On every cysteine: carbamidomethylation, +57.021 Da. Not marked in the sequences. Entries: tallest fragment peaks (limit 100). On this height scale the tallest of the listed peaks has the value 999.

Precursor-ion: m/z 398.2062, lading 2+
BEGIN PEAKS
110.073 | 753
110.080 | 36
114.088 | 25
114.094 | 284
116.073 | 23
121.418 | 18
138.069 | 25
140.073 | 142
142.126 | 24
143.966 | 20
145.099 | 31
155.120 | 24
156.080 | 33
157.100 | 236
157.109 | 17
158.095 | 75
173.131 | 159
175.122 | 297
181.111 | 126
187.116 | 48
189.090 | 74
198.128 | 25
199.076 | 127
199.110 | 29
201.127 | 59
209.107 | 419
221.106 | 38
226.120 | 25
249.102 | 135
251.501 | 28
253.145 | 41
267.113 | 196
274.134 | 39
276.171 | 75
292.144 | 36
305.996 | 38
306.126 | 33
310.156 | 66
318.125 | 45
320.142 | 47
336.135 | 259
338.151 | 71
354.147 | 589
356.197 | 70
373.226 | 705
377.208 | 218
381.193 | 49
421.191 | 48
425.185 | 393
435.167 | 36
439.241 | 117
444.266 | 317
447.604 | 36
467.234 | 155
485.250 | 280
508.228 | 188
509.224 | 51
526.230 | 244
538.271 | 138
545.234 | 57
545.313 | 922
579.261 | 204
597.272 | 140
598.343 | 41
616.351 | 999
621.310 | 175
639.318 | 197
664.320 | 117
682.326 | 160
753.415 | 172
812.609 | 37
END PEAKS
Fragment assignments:
110.07,H immonium
158.10,y1-NH3
175.12,y1
276.17,y2
356.20,y3-NH3
373.23,y3
444.27,y4
545.31,y5
598.34,y6-H2O
616.35,y6
621.31,b6
Peptide: (+42.01)-HATAPTR
Confidence in the match: fairly high
Not ruled out: none
Formula: C33H54N12O11; Error: -7.1 ppm; Bonds covered: 6 of 6; Source protein: Deoxyuridine 5'-triphosphate nucleotidohydrolase, mitochondrial (DUT, P33316); Residues: 122-128; Species: Homo sapiens; Precursor neutral mass: 794.398 Da

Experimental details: The sample analysed here came from Homo sapiens. The technique used to fragment the peptides was HCD.